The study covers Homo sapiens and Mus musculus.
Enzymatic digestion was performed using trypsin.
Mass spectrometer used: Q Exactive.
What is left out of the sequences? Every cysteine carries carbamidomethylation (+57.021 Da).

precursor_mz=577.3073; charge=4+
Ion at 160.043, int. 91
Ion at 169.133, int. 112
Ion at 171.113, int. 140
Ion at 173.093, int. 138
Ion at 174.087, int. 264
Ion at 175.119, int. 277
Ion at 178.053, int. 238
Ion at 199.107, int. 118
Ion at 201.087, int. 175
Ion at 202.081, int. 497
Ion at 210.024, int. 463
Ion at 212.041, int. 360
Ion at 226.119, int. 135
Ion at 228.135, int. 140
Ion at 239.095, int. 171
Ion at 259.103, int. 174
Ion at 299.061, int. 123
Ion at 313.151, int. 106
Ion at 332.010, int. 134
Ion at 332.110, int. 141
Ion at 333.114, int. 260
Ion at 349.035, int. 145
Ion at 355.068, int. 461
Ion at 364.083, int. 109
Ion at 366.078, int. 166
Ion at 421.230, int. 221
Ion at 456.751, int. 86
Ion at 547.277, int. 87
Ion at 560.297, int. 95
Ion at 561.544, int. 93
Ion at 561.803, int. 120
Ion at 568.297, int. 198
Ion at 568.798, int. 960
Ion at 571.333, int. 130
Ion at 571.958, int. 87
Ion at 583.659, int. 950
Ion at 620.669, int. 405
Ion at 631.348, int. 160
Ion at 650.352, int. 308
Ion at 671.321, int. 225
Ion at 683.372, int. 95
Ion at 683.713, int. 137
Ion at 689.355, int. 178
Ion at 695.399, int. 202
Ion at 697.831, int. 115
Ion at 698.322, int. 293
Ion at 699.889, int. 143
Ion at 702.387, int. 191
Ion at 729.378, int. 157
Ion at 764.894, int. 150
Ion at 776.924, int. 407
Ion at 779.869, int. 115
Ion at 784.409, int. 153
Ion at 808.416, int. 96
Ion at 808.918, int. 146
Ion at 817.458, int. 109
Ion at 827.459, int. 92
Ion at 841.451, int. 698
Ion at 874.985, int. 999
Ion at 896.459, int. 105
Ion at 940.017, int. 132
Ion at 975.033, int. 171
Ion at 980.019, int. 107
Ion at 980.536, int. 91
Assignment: NSGVAEPVYKTSQKKENLSAR, 0.99
Mods: none | Elemental formula: C98H164N30O34 | Error: -1.1 ppm | Intensity explained: 37% | From protein: Meiosis regulator and mRNA stability factor 1 (MARF1, Q9Y4F3) | Position in protein: 691-711 | Species: Homo sapiens | Order taken from the database: N1-S2, A5-E6, P7-V8, T11-K14, E16-A20
Explained peaks: 174.087 is a2; 175.119 is y1; 202.081 is b2; 228.135 is internal GVA; 259.103 is b3; 421.230 is y11³⁺; 583.659 is y15³⁺; 631.348 is y11²⁺; 650.352 is y17³⁺; 683.372 is y18³⁺; 689.355 is y6; 695.399 is y12²⁺; 702.387 is y19³⁺; 776.924 is y13²⁺; 817.458 is y7; 874.985 is y15²⁺; 975.033 is y17²⁺